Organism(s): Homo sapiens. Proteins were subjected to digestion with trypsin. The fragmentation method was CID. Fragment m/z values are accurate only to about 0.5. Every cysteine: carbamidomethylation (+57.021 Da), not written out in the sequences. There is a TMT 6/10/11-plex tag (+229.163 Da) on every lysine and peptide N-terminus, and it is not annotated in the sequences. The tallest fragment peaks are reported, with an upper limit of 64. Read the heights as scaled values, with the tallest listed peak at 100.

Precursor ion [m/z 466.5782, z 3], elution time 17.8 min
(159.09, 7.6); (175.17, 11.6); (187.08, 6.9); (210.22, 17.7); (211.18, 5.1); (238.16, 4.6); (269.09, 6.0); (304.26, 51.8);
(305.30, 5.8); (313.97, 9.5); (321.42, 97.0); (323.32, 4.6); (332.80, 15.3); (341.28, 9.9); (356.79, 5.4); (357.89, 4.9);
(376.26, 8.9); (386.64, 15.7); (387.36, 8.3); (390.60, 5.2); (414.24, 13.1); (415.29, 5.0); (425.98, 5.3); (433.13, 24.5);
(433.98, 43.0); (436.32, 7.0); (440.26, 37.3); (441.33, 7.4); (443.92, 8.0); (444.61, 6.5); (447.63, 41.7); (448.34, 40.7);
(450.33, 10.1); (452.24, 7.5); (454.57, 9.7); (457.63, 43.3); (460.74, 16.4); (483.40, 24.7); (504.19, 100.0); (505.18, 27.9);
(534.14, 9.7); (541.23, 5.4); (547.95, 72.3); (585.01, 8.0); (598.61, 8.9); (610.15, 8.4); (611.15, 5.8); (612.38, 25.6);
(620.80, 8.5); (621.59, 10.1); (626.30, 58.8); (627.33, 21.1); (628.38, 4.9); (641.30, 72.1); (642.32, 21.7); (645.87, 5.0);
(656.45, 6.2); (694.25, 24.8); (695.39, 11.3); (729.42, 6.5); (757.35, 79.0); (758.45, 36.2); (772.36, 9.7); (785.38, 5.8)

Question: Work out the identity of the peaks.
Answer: y1 = 175.17, y2 = 304.26, y3 = 433.13, y4 = 504.19, y5 = 641.30, y5++ = 321.42, y6 = 772.36, y6++ = 386.64, b2 = 440.26, b3 = 626.30, b4 = 757.35, b5++ = 447.63, b6++ = 483.40, b7++ = 547.95, b8++ = 612.38, precursor-H2O+++ = 460.74, imm(W) = 159.09, b2 13C = 441.33, y4 13C = 505.18, b3 13C = 627.33, y5 13C = 642.32, b4 13C = 758.45

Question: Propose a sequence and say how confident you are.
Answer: PIWMHAEER
Confidence: near certain

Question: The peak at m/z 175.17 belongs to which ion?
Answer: The ion observed at m/z 175.17 is y1. It represents the last residue (R), charge 1+.

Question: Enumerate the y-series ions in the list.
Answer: y1, y2, y3, y4, y5 and y6.

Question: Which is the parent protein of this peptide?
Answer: Kinesin light chain 1 (KLC1, Q07866), residues 425 to 433; the same sequence is also encoded elsewhere (other genes: 2).